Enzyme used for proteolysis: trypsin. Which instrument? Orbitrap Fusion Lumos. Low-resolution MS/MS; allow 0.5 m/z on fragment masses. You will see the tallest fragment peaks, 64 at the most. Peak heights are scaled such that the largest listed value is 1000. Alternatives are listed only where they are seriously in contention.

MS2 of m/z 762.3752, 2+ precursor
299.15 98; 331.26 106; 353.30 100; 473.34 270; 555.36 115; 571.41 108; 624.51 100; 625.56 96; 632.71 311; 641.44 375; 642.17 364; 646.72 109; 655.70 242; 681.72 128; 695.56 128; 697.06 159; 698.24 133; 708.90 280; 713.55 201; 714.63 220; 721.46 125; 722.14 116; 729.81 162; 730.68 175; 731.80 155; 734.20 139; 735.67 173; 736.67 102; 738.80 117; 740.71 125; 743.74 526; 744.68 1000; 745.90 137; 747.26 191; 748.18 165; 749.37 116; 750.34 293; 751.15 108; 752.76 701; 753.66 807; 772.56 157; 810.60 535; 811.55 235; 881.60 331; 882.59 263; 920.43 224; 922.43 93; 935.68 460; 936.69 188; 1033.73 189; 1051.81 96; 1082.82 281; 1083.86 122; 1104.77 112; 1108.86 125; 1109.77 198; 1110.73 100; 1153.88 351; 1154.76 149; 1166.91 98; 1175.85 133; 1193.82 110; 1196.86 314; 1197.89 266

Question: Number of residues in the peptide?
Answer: 14 residues long.

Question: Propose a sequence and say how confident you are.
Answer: EIQAM[+15.9949]YDAIAASPK
Certainty: near certain, 99%
Alternative assignments: none in contention

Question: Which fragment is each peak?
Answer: y3 at 331.26; y5 at 473.34; y8 at 772.56; y9 at 935.68; y10 at 1082.82; y11 at 1153.88; y12++ at 641.44; b6 at 752.76; b9 at 1051.81; b11 at 1193.82; b3-H2O at 353.30; b5-H2O at 571.41; b6-NH3 at 735.67; b9-H2O at 1033.73; b10-H2O at 1104.77; b11-H2O at 1175.85; prec-H2O++ at 753.66; b6-NH3 iso1 at 736.67; y9 iso1 at 936.69; y10 iso1 at 1083.86; y11 iso1 at 1154.76

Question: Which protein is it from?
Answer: Long-chain-fatty-acid--CoA ligase (SELMODRAFT_165130, D8QSS1), residues 676 to 689.

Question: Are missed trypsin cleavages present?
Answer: None.